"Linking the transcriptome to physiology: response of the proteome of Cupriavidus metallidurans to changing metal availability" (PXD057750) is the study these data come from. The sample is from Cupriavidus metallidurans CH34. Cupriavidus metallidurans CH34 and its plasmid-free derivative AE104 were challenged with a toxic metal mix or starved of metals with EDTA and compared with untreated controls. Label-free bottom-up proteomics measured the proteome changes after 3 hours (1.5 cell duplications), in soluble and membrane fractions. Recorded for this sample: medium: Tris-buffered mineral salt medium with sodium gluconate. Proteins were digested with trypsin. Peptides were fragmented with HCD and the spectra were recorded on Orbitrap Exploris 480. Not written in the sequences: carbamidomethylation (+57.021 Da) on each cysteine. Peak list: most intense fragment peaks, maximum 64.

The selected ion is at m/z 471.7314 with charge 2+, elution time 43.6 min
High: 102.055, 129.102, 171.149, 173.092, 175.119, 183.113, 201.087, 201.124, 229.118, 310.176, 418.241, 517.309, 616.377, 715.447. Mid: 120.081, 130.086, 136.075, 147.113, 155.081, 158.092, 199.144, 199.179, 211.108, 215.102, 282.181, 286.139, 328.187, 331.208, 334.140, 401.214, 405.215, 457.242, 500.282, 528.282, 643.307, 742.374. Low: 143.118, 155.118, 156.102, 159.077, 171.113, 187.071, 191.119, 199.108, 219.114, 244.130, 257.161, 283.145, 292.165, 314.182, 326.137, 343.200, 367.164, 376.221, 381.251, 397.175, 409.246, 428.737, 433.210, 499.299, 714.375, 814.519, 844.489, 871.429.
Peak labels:
147.113 → y1
310.176 → y2
457.242 → y3
528.282 → y4
643.307 → y5
742.374 → y6
871.429 → y7
201.087 → b2
129.102 → y1-18
130.086 → y1-17
292.165 → y2-18
397.175 → b4-18
173.092 → a2
286.139 → internal VDA
334.140 → internal DAF
433.210 → internal VDAF
102.055 → E immonium
120.081 → F immonium
136.075 → Y immonium
First choice: AEVDAFYK (secure, 99%)
Mods: none
Monoisotopic mass: 941.4494 Da
Precursor mass error: -1.3 ppm
Share of listed intensity explained: 31%
Bond coverage: 7 of 7
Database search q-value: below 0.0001
Protein: VOC domain-containing protein (Rmet_5189, Q1LCS8)
Position in protein: 77-84
Organism: Cupriavidus metallidurans
Stretches of unproven order: none
Probable second peptide in the scan: EVVVVSGVR/2 at m/z 472.28, with y1 175.119, b2 229.118, b3 328.187, y3 331.208, y4 418.241, y5 517.309, y6 616.377, y7 715.447